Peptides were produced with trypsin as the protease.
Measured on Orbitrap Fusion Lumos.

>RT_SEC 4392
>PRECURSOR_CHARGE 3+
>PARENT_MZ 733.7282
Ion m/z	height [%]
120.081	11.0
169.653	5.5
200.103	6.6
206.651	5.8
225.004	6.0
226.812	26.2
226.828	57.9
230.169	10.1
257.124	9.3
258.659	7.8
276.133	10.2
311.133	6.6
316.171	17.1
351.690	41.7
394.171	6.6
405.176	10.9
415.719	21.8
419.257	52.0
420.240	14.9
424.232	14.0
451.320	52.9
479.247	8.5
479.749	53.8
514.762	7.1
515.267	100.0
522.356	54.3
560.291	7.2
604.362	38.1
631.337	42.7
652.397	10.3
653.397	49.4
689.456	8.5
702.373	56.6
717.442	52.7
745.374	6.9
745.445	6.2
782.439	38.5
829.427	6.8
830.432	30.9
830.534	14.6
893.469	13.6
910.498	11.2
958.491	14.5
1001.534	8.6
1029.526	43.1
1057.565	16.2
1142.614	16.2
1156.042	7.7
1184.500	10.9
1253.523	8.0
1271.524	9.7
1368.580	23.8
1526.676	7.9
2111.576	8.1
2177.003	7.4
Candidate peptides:
#1 [TMTpro]-NPDAQQAIFQEMAK[TMTpro] - 99%
Elemental formula: C84[13C]14H157N21[15N]4O29S | Monoisotopic mass: 2198.1651 Da | Error: -1.1 ppm | Cleavages seen: 12 of 13 | Measured neutral mass: 2198.163 Da | Order taken from the database: P2-D3
Interpreted peaks: y(1) (451.320) | y(2) (522.356) | y(3) (653.397) | y(4) (782.439) | y(5) (910.498) | y(6) (1057.565) | b(1) (419.257) | b(3) (631.337) | b(4) (702.373) | b(5) (830.432) | b(6) (958.491) | b(7) (1029.526) | b(8) (1142.614) | y(5)-NH3 (893.469) | a(7) (1001.534) | internal AQ (200.103) | internal QQ (257.124) | internal FQ (276.133) | internal FQE (405.176) | immonium F (120.081)